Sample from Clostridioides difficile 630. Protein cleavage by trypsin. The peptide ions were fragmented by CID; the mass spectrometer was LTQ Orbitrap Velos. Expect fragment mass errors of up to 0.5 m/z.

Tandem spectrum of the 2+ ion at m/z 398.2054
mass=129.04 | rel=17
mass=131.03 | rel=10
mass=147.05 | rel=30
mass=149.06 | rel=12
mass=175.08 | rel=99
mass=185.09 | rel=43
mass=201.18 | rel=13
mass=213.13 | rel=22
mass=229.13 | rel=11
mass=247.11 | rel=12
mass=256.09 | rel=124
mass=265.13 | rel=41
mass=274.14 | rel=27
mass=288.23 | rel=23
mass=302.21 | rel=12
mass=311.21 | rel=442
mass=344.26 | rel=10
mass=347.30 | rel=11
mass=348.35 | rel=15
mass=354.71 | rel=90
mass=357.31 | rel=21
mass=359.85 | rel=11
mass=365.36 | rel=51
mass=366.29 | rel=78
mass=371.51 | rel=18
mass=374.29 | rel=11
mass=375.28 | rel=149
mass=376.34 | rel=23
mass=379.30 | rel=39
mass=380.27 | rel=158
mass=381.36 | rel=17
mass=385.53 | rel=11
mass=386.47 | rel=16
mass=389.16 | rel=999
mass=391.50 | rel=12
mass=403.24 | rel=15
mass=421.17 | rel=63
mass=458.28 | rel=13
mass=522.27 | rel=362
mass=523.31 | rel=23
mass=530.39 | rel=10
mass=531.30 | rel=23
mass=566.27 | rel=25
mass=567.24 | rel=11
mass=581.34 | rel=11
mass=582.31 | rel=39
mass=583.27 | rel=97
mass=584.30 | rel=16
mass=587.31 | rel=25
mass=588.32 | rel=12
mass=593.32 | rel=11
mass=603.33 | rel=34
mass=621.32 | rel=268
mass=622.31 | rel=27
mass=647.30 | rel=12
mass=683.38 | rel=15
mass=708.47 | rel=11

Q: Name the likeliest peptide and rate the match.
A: SSVM(+15.99)SIR
Match confidence: 99%
Close rivals: n/a

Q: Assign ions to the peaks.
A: 147.05 -> a2 | 175.08 -> b2 or y1 | 256.09 -> b3-H2O | 274.14 -> b3 | 288.23 -> y2 | 311.21 -> y5++ | 354.71 -> y6++ | 357.31 -> y3-H2O | 375.28 -> y3 | 376.34 -> y3 isotope | 389.16 -> parent-H2O++ | 421.17 -> b4 | 522.27 -> y4 | 523.31 -> y4 isotope | 621.32 -> y5 or b6